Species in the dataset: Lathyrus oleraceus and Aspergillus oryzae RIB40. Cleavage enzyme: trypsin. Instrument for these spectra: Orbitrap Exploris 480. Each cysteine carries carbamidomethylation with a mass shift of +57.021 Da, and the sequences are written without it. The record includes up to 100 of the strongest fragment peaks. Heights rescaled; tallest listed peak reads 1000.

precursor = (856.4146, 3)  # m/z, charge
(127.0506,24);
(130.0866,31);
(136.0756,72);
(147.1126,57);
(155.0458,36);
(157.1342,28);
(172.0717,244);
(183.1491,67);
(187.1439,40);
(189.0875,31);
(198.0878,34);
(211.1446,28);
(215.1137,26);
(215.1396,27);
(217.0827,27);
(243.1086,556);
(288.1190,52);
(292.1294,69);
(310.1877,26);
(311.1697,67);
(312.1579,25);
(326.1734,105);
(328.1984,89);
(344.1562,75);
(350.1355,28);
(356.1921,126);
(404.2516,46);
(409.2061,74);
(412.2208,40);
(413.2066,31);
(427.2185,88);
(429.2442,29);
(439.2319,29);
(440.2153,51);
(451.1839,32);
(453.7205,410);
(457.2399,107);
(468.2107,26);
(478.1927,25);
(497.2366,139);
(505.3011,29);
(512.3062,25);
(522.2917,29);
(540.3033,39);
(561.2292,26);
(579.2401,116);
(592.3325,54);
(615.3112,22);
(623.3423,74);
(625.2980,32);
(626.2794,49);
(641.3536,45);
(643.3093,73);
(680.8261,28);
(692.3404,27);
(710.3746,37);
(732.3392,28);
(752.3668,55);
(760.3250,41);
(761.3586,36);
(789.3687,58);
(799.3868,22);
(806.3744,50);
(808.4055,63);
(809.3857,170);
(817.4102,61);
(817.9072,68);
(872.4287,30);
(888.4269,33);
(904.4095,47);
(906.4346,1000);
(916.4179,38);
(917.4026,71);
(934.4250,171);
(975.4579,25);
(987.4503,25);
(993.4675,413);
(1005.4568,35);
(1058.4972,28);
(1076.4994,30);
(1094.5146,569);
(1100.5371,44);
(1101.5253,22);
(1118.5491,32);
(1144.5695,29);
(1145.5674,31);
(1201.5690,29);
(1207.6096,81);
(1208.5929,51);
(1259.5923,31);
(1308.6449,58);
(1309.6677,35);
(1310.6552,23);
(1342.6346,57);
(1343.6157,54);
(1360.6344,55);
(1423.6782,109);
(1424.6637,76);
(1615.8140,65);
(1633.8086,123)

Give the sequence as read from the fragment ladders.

Precursor m/z = 856.4146, charge = 3+, neutral mass = 2566.222 Da.

y ladder as read from the C-terminus, with water plus a proton (19.018) as the base:
y1 147.1126: +128.0948 = K
y? 404.2516: +257.1390 = perhaps E + K, or R + T (order unknown)
y? 505.3011: +101.0495 = T
y? 592.3325: +87.0314 = S
y? 752.3668: +160.0343 = C(+57.02)
y? 809.3857: +57.0189 = G
y? 906.4346: +97.0489 = P
y? 993.4675: +87.0329 = S
y? 1094.5146: +101.0471 = T
y? 1207.6096: +113.0950 = L/I
y? 1308.6449: +101.0353 = T
y? 1423.6782: +115.0333 = D
y? 1633.8086: +210.1304 = perhaps L/I + P (order unknown)
From: last y ion; to: whole peptide (MH+); difference: 933.42 = unidentified residues

Reading from the N-terminal end, the b series starts at a proton (1.007):
b2 172.0717: +171.0644 = perhaps G + N (order unknown)
b3 243.1086: +71.0369 = A
b4 356.1921: +113.0835 = L/I
b5 457.2399: +101.0478 = T
b? 643.3093: +186.0694 = perhaps W, or A + D, or E + G (order unknown)
b? 806.3744: +163.0651 = Y
b? 934.4250: +128.0506 = Q
b? 1144.5695: +210.1445 = perhaps L/I + P (order unknown)
b? 1259.5923: +115.0228 = D
b? 1360.6344: +101.0421 = T

So far the sequence reads {171.0644}ALT{186.0694}YQ{210.1445}DTLTSPGCST{257.1390}K, with masses in place of the unread parts. Each L may be isoleucine.

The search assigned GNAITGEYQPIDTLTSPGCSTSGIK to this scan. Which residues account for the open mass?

GN weighs 171.064, for the gap of 171.0644.
GE weighs 186.064, for the gap of 186.0694.
PI weighs 210.137, for the gap of 210.1445.
SGI weighs 257.138, for the gap of 257.1390.
Calculated mass 2566.222 Da; observed 2566.222 Da.

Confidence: high
Interpreted peaks:
mz,ion
130.0866,y1-NH3
136.0756,immonium Y
147.1126,y1
155.0458,b2-NH3
172.0717,b2
183.1491,int(PI-CO)
187.1439,int(IT-CO)
189.0875,int(TS)
211.1446,int(PI)
215.1137,a3
215.1396,int(IT)
217.0827,int(DT)
243.1086,b3
288.1190,int(TGE)
292.1294,int(YQ)
326.1734,int(PID)
328.1984,a4
350.1355,int(GEY)
356.1921,b4
404.2516,y4
427.2185,int(PIDT)
429.2442,a5
439.2319,b5-H2O
440.2153,b5-NH3
451.1839,int(TGEY)
453.7205,y9++
457.2399,b5
478.1927,int(GEYQ)
497.2366,y10++
505.3011,y5
540.3033,int(PIDTL)
592.3325,y6
615.3112,a7
625.2980,b7-H2O
626.2794,b7-NH3
641.3536,int(PIDTLT)
643.3093,b7
752.3668,y7
806.3744,b8
808.4055,y16-H2O++
809.3857,y8
817.4102,y16++
817.9072,y16++ isotope
872.4287,y17-H2O++
888.4269,y9-H2O
906.4346,y9
916.4179,b9-H2O
917.4026,b9-NH3
934.4250,b9
975.4579,y10-H2O
993.4675,y10
1076.4994,y11-H2O
1094.5146,y11
1144.5695,b11
1145.5674,b11 isotope
1207.6096,y12
1259.5923,b12
1308.6449,y13
1342.6346,b13-H2O
1343.6157,b13-NH3
1360.6344,b13
1423.6782,y14
1615.8140,y16-H2O
1633.8086,y16